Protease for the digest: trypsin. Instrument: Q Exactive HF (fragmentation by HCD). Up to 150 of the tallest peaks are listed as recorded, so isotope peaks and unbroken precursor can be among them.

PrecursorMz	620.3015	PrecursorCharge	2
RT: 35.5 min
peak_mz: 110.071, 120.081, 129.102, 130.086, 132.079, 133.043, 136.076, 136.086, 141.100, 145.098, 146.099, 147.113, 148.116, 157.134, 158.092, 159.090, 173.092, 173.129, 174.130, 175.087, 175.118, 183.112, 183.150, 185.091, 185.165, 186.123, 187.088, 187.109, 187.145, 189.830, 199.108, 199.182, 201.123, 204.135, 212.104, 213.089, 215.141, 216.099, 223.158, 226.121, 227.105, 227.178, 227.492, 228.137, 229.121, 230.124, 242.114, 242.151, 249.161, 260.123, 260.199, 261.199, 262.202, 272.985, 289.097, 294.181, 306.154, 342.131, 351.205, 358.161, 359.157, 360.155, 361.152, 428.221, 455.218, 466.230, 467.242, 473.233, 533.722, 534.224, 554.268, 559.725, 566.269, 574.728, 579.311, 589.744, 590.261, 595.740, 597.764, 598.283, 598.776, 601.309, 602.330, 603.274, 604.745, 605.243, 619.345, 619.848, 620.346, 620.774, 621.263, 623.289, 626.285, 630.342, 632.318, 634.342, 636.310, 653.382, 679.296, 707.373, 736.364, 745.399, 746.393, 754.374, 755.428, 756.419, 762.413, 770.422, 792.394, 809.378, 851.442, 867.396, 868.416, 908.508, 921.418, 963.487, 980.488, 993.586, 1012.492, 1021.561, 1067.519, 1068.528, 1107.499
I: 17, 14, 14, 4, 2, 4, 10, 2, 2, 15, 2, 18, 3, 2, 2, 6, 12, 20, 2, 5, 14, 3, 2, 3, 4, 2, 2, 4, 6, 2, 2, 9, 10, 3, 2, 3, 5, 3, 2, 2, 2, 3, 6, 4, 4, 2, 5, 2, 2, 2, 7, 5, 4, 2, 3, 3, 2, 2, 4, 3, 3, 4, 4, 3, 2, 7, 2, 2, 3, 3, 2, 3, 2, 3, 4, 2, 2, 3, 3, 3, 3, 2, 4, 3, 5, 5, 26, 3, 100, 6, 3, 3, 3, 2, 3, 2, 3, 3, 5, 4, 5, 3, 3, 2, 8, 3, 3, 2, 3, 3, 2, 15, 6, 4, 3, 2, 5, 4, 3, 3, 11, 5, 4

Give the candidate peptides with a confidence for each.
TASLC(cam)QLDGFK
Posterior probability: 0.99
Next best: none close

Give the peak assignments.
120.081	imm F
129.102	y1-18
130.086	y1-17
133.043	imm C(cam)
145.098	a2
147.113	y1
148.116	y1 13C
173.092	b2
242.114	b3-18
260.123	b3
294.181	y2
351.205	y3
361.152	int. SLC(cam)
466.230	y4
579.311	y5
707.373	y6
867.396	y7
980.488	y8
1067.519	y9
1068.528	y9 13C

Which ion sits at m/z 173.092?
The peak at m/z 173.092 belongs to b2, i.e. the first 2 residues (TA), charge 1+.

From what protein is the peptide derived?
Tumor protein p63-regulated gene 1-like protein (TPRG1L, Q32LJ4), residues 206 to 216.

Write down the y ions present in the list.
y1, y2, y3, y4, y5, y6, y7, y8 and y9.

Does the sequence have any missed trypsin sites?
Missed sites: 0.